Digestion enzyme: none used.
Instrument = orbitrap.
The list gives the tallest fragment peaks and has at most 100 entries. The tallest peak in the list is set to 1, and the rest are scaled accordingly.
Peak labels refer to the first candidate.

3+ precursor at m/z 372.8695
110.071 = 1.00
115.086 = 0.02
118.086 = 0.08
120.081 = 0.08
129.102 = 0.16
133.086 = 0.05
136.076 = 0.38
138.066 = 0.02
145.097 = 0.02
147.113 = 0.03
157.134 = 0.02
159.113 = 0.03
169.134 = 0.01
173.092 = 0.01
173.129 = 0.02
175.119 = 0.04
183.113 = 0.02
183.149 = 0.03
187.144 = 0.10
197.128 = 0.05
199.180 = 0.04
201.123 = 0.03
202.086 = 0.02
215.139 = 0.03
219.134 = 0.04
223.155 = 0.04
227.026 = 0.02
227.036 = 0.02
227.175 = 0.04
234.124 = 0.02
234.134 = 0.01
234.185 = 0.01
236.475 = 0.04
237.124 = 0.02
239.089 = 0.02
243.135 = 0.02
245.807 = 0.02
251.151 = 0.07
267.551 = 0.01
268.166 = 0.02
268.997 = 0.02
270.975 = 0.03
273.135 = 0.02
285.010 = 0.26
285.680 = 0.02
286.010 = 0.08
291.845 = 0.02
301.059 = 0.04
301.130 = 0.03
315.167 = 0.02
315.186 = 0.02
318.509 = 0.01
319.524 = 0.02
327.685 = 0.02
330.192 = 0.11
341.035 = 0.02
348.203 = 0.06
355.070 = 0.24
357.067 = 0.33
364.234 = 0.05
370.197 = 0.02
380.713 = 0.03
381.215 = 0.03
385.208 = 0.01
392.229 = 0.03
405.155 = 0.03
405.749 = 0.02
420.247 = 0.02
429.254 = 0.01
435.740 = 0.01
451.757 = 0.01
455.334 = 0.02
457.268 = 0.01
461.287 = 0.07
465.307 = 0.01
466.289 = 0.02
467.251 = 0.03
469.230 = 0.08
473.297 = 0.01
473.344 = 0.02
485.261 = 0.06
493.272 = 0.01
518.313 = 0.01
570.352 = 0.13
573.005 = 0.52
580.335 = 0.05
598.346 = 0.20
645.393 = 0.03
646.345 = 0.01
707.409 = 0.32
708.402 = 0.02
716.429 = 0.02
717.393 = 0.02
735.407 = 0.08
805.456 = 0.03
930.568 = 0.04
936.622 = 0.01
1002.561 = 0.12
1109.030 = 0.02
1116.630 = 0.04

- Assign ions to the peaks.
  H immonium = 110.071; y1 = 118.086; Y immonium = 136.076; y2-H2O = 201.123; y2 = 219.134; b4++ = 243.135; b3-H2O = 330.192; b3 = 348.203; int(LHL) = 364.234; a4 = 457.268; int(PLHL) = 461.287; b4-H2O = 467.251; b4 = 485.261; a5 = 570.352; b5-H2O = 580.335; b5 = 598.346; a6 = 707.409; b6-H2O = 717.393; b6 = 735.407

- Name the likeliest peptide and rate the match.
  HPLHLHYTV
Confidence: 0.98

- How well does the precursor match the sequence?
  Theoretical m/z = 372.8698, thus error = -0.8 ppm.